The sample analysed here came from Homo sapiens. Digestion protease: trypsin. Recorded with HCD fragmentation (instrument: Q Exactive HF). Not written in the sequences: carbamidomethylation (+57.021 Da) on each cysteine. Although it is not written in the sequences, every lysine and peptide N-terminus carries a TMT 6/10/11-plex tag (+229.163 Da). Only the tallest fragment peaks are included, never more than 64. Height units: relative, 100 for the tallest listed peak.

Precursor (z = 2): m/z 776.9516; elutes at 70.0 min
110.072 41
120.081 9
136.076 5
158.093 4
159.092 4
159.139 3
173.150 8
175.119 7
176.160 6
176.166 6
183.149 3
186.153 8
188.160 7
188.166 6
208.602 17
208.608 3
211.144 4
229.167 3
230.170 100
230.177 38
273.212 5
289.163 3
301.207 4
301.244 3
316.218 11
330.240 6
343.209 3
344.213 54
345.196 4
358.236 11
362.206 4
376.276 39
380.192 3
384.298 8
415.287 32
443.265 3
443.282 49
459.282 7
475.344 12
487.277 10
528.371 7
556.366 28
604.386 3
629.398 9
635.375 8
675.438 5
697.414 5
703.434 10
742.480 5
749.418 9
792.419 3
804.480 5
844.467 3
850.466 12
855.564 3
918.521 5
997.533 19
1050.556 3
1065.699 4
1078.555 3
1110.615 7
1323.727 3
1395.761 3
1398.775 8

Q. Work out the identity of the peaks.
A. 376.276 is y1, 475.344 is y2, 635.375 is y3, 749.418 is y4, 850.466 is y5, 997.533 is y6, 1110.615 is y7, 344.213 is b1, 443.282 is b2, 556.366 is b3, 703.434 is b4, 804.480 is b5, 918.521 is b6, 1078.555 is b7, 316.218 is a1, 415.287 is a2, 528.371 is a3, 675.438 is a4, 1050.556 is a7, 362.206 is int IFT, 120.081 is imm(F), 230.170 is tag ion

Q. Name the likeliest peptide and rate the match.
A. NVIFTNCVK, 99%

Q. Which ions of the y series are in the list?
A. y1, y2, y3, y4, y5, y6 and y7.

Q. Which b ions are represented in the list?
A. b1, b2, b3, b4, b5, b6 and b7.

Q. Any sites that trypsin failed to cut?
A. It has none.